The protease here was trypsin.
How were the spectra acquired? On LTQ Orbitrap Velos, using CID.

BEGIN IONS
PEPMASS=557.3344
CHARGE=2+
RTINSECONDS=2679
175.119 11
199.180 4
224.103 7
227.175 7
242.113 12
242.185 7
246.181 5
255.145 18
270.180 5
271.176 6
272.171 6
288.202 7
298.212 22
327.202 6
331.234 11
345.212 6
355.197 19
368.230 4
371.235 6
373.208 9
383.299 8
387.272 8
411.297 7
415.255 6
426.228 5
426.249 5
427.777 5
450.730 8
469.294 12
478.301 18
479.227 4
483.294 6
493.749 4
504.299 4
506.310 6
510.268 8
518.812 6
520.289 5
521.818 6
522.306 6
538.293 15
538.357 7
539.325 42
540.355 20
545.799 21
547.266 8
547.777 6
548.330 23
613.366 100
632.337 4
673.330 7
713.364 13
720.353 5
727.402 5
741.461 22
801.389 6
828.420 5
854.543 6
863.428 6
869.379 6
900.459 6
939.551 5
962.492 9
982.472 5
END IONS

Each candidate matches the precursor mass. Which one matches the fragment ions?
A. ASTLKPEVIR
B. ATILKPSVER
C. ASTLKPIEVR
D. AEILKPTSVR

ASTLKPEVIR, option A. The b and y ion matches total 13 for A, 3 for B, 10 for C and 3 for D.

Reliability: confident, 99%
Peaks accounted for: y1 +R = 175.119; y2 +I = 288.202; y3 +V = 387.272; y5 +PE = 613.366; y6 +K = 741.461; y6^2 = 371.235; y7 +L = 854.543; y7^2 = 427.777; y8^2 +T = 478.301; y9^2 +S = 521.818; b4 = 373.208; b7 +KPE = 727.402; b9 +VI = 939.551; y2-NH3 = 271.176; y8-H2O^2 = 469.294; b3-H2O = 242.113; b4-H2O = 355.197; b5-H2O = 483.294; a4 = 345.212; precursor-H2O^2 = 548.330; int LK = 242.185